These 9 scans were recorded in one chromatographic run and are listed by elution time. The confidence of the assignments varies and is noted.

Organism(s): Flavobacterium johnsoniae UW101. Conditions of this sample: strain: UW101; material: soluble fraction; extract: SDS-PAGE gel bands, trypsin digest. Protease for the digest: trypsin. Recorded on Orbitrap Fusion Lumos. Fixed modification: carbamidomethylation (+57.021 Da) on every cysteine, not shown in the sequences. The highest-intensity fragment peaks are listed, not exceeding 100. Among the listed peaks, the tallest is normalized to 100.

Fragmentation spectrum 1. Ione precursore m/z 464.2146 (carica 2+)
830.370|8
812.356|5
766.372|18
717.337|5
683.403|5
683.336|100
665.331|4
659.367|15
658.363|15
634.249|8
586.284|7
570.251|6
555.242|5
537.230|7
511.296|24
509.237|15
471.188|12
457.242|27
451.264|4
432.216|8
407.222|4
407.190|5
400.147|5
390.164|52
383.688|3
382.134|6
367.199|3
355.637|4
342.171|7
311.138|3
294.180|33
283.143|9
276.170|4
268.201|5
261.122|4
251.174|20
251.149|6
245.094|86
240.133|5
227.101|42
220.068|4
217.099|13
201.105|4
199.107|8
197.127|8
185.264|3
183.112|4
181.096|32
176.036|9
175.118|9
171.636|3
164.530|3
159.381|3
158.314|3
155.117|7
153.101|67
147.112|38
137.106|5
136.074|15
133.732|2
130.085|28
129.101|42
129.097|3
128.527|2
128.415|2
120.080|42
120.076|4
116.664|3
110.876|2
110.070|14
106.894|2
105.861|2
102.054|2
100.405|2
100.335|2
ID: PM(ox)PEYFK
Certainty: very high
Not ruled out: n/a
Calculated mass: 926.4208 Da; Bonds covered: 6 of 6; Protein's organism: Flavobacterium johnsoniae; Stretches of unproven order: none
What each peak is:
  147.112 y1
  294.180 y2
  457.242 y3
  586.284 y4
  683.336 y5
  342.171 y5 2+
  830.370 y6
  245.094 b2
  471.188 b4
  634.249 b5
  129.101 y1-H2O
  130.085 y1-NH3
  276.170 y2-H2O
  665.331 y5-H2O
  766.372 y6-CH4SO
  812.356 y6-H2O
  181.096 b2-CH4SO
  407.190 b4-CH4SO
  570.251 b5-CH4SO
  217.099 a2
  432.216 precursor-CH4SO 2+
  199.107 int(PE-CO)
  227.101 int(PE)
  283.143 int(YF-CO)
  311.138 int(YF)
  390.164 int(PEY)
  537.230 int(PEYF)
  102.054 immonium E
  120.080 immonium F
  136.074 immonium Y

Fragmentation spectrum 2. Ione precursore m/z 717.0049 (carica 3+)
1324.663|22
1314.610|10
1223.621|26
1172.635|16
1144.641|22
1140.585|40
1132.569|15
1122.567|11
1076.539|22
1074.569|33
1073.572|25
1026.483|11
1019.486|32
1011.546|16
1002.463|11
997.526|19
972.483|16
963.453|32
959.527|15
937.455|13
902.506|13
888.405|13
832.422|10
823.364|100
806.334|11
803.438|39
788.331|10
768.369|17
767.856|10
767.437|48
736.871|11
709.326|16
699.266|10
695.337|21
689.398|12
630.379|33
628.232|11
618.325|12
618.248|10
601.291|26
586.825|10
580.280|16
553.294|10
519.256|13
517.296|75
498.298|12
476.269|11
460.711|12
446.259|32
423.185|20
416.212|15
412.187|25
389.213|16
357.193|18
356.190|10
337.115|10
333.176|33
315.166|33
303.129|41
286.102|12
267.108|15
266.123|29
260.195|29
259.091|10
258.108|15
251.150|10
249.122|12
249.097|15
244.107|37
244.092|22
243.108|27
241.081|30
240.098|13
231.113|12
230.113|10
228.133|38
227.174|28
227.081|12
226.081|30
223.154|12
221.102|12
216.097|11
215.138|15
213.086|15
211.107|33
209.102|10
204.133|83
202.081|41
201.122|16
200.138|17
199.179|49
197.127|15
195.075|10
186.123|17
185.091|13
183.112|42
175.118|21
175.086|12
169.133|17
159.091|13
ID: INQEEFTM(ox)E(me)TEHIALEGK
Certainty: low
Not ruled out: INQEEFTM(ox)ETE(me)HIALEGK, very low
Protein's organism: Flavobacterium johnsoniae
What each peak is for the first candidate:
  204.133 y2
  333.176 y3
  446.259 y4
  517.296 y5
  630.379 y6
  767.437 y7
  997.526 y9
  1140.585 y10
  768.369 y13 2+
  228.133 b2
  356.190 b3
  186.123 y2-H2O
  315.166 y3-H2O
  1122.567 y10-H2O
  1223.621 y11-CH4SO
  1324.663 y12-CH4SO
  888.405 y15-H2O 2+
  211.107 b2-NH3
  200.138 a2

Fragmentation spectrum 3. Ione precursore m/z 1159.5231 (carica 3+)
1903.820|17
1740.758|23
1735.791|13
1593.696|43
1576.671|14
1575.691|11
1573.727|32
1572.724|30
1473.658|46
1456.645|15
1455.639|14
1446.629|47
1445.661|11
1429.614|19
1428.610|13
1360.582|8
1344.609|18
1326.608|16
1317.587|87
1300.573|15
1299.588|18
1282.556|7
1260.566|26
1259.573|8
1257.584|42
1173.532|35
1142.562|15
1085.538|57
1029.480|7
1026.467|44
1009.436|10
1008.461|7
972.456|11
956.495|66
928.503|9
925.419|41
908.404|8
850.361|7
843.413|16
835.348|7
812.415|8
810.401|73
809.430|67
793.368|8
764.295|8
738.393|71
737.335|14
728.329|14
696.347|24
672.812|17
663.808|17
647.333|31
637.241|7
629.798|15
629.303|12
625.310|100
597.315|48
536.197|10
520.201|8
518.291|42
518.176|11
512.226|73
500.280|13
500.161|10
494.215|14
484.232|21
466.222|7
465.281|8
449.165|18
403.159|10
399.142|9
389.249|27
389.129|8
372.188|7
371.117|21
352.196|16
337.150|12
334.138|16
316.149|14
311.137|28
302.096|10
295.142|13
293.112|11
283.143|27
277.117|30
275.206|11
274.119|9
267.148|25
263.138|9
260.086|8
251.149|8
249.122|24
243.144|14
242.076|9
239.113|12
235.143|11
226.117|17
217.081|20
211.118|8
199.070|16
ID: ICTHILAFEGDSEVYFFEGSFTDYEENKK picked at isotope +1
Certainty: very high
Not ruled out: n/a
Calculated mass: 3474.5602 Da; Bonds covered: 25 of 28; Protein's organism: Flavobacterium johnsoniae; Stretches of unproven order: I1-C2, T3-H4
What each peak is:
  275.206 y2
  389.249 y3
  518.291 y4
  647.333 y5
  810.401 y6
  925.419 y7
  1026.467 y8
  1173.532 y9
  1260.566 y10
  1317.587 y11
  1446.629 y12
  1593.696 y13
  1740.758 y14
  1903.820 y15
  274.119 b2
  512.226 b4
  625.310 b5
  738.393 b6
  809.430 b7
  956.495 b8
  1085.538 b9
  1142.562 b10
  1257.584 b11
  1344.609 b12
  672.812 b12 2+
  1473.658 b13
  737.335 b13 2+
  1572.724 b14
  1735.791 b15
  500.280 y4-H2O
  793.368 y6-NH3
  1008.461 y8-H2O
  1009.436 y8-NH3
  1299.588 y11-H2O
  1300.573 y11-NH3
  1428.610 y12-H2O
  1429.614 y12-NH3
  1575.691 y13-H2O
  1576.671 y13-NH3
  1360.582 y23-H2O 2+
  494.215 b4-H2O
  1326.608 b12-H2O
  663.808 b12-H2O 2+
  1455.639 b13-H2O
  728.329 b13-H2O 2+
  484.232 a4
  597.315 a5
  928.503 a8
  1445.661 a13
  199.070 int(SE-H2O)
  211.118 int(TH-CO)
  217.081 int(SE)
  235.143 int(VY-CO)
  239.113 int(TH)
  242.076 int(GDS-H2O)
  243.144 int(NK)
  249.122 int(FT)
  251.149 int(HI)
  260.086 int(GDS)
  263.138 int(VY)
  267.148 int(FF-CO)
  277.117 int(FE)
  283.143 int(YF-CO)
  293.112 int(YE)
  295.142 int(FF)
  302.096 int(EGD)
  311.137 int(YF)
  316.149 int(SEV)
  334.138 int(FEG)
  352.196 int(THI)
  372.188 int(ENK)
  389.129 int(EGDS)
  399.142 int(CTH)
  449.165 int(FEGD)
  465.281 int(THIL)
  536.197 int(YEEN)
  1456.645 b13-H2O M+1
  1573.727 b14 M+1

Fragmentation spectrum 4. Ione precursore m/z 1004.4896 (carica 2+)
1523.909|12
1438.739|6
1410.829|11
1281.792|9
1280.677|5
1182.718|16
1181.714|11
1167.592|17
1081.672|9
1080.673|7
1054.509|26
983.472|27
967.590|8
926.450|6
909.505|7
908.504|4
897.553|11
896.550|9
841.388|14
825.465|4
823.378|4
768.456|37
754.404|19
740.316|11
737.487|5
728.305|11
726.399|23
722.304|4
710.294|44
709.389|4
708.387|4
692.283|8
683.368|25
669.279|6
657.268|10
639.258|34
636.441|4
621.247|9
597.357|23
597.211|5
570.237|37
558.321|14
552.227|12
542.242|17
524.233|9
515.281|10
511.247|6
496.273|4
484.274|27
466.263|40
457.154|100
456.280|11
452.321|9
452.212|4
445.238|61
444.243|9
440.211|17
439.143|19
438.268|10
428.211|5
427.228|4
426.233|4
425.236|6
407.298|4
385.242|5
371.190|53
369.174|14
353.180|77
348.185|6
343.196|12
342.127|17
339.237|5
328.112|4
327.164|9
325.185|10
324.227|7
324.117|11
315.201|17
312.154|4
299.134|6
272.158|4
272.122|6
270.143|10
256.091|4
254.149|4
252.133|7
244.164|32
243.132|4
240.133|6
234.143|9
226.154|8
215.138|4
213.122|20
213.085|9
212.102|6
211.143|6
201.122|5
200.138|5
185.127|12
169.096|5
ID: (+26)-EGEDISALLAGGDAPAAEAPK
Certainty: high
Not ruled out: n/a
Calculated mass: 2006.9797 Da; Bonds covered: 16 of 20; Protein's organism: Flavobacterium johnsoniae; Stretches of unproven order: E1-G2, G12-D13, P15-A16, P20-K21
What each peak is:
  244.164 y2
  315.201 y3
  444.243 y4
  515.281 y5
  683.368 y7
  754.404 y8
  926.450 y10
  983.472 y11
  1054.509 y12
  1167.592 y13
  1280.677 y14
  1438.739 y16
  213.085 b2
  342.127 b3
  457.154 b4
  570.237 b5
  657.268 b6
  728.305 b7
  841.388 b8
  226.154 y2-H2O
  426.233 y4-H2O
  324.117 b3-H2O
  439.143 b4-H2O
  552.227 b5-H2O
  639.258 b6-H2O
  710.294 b7-H2O
  823.378 b8-H2O
  542.242 a5
  240.133 int(APA)
  254.149 int(ISA-H2O)
  272.122 int(AAE)
  272.158 int(ISA)
  369.174 int(PAAE)
  385.242 int(ISAL)
  440.211 int(PAAEA)

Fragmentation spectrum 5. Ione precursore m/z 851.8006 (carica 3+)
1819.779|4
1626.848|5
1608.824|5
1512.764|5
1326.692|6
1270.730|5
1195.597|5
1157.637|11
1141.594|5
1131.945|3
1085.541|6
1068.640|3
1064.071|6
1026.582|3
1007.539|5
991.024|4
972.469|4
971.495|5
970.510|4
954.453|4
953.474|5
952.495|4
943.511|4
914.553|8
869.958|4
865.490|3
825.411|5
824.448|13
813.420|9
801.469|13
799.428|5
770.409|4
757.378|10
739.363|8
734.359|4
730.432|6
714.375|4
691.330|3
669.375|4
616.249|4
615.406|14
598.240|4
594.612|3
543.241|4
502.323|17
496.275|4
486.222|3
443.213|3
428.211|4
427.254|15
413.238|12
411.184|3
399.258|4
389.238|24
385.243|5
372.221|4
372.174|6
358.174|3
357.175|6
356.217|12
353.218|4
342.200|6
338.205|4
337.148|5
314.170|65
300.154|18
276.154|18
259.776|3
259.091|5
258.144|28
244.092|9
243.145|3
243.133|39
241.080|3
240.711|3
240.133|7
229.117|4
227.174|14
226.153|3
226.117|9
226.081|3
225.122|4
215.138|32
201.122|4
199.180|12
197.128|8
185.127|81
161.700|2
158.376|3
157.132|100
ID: AIEILEENKDKLN(deam)QLADILIEK
Certainty: moderate
Not ruled out: AIEILEENKDKLNQ(deam)LADILIEK, very low
Protein's organism: Flavobacterium johnsoniae
What each peak is for the first candidate:
  276.154 y2
  389.238 y3
  502.323 y4
  615.406 y5
  730.432 y6
  801.469 y7
  914.553 y8
  1157.637 y10
  1270.730 y11
  1007.539 y17 2+
  1064.071 y18 2+
  185.127 b2
  314.170 b3
  427.254 b4
  669.375 b6
  258.144 y2-H2O
  157.132 a2
  399.258 a4
  199.180 int(IL-CO)
  201.122 int(LN(deam)-CO)
  215.138 int(IE-CO)
  225.122 int(IE-H2O)
  226.081 int(EN-H2O)
  227.174 int(IL)
  229.117 int(LN(deam))
  241.080 int(EE-H2O)
  243.133 int(IE)
  243.145 int(NK)
  244.092 int(EN)
  259.091 int(EE)
  300.154 int(LAD)
  338.205 int(IEI-H2O)
  342.200 int(DIL)
  356.217 int(IEI)
  357.175 int(LN(deam)Q)
  358.174 int(NKD)
  372.174 int(LEE)
  372.221 int(KDK)
  413.238 int(LADI)
  428.211 int(N(deam)QLA)

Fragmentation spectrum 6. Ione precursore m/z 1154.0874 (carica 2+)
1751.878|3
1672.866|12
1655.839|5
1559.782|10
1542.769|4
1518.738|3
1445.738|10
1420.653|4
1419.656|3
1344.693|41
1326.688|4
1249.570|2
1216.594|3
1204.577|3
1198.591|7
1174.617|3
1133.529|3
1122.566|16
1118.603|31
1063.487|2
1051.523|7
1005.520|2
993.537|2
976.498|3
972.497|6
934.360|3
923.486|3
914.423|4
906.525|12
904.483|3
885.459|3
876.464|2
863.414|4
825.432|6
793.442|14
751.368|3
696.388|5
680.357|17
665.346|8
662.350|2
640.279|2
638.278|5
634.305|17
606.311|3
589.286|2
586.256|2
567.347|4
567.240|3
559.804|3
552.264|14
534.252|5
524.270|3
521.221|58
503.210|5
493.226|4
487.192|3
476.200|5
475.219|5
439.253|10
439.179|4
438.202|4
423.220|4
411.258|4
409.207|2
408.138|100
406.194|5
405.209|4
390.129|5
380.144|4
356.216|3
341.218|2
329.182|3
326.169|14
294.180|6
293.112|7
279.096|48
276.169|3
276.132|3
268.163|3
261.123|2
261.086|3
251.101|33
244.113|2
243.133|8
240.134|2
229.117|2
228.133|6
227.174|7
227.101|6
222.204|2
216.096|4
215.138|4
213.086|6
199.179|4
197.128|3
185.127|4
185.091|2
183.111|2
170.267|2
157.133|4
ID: DYELILNTPEPDILKEEFK picked at isotope +1
Certainty: very high
Not ruled out: n/a
Calculated mass: 2305.1729 Da; Bonds covered: 14 of 18; Protein's organism: Flavobacterium johnsoniae; Stretches of unproven order: D1-Y2, P9-E10, P11-D12, F18-K19
What each peak is:
  294.180 y2
  423.220 y3
  552.264 y4
  680.357 y5
  793.442 y6
  906.525 y7
  1118.603 y9
  559.804 y9 2+
  1344.693 y11
  1445.738 y12
  1559.782 y13
  1672.866 y14
  279.096 b2
  408.138 b3
  521.221 b4
  634.305 b5
  276.169 y2-H2O
  405.209 y3-H2O
  406.194 y3-NH3
  534.252 y4-H2O
  662.350 y5-H2O
  1326.688 y11-H2O
  1542.769 y13-NH3
  1655.839 y14-NH3
  261.086 b2-H2O
  390.129 b3-H2O
  503.210 b4-H2O
  251.101 a2
  380.144 a3
  493.226 a4
  606.311 a5
  185.091 int(PD-CO)
  199.179 int(LI-CO)
  213.086 int(PD)
  215.138 int(EL-CO)
  216.096 int(NT)
  227.101 int(PE)
  227.174 int(LI)
  228.133 int(LN)
  229.117 int(DI)
  243.133 int(EL)
  293.112 int(YE)
  326.169 int(PDI)
  329.182 int(LNT)
  341.218 int(ILN)
  356.216 int(ELI)
  439.179 int(PEPD)
  439.253 int(PDIL)
  567.347 int(PDILK)
  665.346 int(PEPDIL)
  696.388 int(PDILKE)

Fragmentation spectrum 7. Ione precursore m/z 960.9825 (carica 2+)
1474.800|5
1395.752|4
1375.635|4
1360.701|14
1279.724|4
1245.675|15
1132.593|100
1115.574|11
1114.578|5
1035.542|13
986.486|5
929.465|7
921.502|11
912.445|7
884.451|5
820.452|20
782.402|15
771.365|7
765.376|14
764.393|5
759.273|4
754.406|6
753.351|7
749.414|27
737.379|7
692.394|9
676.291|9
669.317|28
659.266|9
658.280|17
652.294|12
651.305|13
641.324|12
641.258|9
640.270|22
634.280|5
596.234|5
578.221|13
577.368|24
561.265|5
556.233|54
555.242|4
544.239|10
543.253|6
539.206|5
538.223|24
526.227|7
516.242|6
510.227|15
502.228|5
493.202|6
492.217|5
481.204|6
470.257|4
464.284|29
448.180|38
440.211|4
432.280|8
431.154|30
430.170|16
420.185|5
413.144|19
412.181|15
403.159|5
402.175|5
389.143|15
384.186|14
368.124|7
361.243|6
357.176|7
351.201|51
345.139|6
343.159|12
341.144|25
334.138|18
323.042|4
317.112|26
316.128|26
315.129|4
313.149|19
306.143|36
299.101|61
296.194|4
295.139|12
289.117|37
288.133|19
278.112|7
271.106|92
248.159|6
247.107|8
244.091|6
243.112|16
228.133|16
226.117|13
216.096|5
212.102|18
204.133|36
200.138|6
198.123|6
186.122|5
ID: not identified

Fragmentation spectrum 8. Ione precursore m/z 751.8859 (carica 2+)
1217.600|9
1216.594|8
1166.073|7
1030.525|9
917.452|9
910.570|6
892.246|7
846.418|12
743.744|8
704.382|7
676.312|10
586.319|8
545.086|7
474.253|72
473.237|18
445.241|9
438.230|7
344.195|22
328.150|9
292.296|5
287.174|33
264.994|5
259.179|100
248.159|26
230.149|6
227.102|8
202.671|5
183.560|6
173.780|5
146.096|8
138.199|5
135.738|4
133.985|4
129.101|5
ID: (+26)-FLGELAGISDPETK
Certainty: high
Not ruled out: n/a
Calculated mass: 1501.7664 Da; Bonds covered: 8 of 13; Protein's organism: Flavobacterium johnsoniae; Stretches of unproven order: F1-L2, G7-I8, S9-D10, P11-E12, T13-K14
What each peak is:
  248.159 y2
  474.253 y4
  676.312 y6
  846.418 y8
  917.452 y9
  1216.594 y12
  287.174 b2
  344.195 b3
  473.237 b4
  586.319 b5
  129.101 y1-H2O
  230.149 y2-H2O
  146.096 a1
  259.179 a2
  445.241 a4
  227.102 int(PE)
  328.150 int(PET)
  1217.600 y12 M+1

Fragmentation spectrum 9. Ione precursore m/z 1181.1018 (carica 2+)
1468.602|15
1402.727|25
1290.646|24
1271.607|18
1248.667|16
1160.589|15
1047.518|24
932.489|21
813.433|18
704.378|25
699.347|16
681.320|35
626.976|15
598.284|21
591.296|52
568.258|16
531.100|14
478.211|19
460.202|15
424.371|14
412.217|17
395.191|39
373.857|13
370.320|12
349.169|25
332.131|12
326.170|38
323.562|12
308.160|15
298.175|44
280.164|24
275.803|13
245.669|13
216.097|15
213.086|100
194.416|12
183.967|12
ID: (+26)-EGISQGTLFIEIDEVLLESDK
Certainty: high
Not ruled out: n/a
Calculated mass: 2360.1999 Da; Bonds covered: 11 of 20; Protein's organism: Flavobacterium johnsoniae; Stretches of unproven order: E1-G2, S4-G6, T7-F9, I10-E11, E14-V15, S19-K21
What each peak is:
  349.169 y3
  478.211 y4
  591.296 y5
  704.378 y6
  932.489 y8
  1047.518 y9
  1160.589 y10
  1402.727 y12
  213.086 b2
  326.170 b3
  598.284 b6
  460.202 y4-H2O
  308.160 b3-H2O
  395.191 b4-H2O
  681.320 b7-H2O
  298.175 a3
  216.097 int(SQ)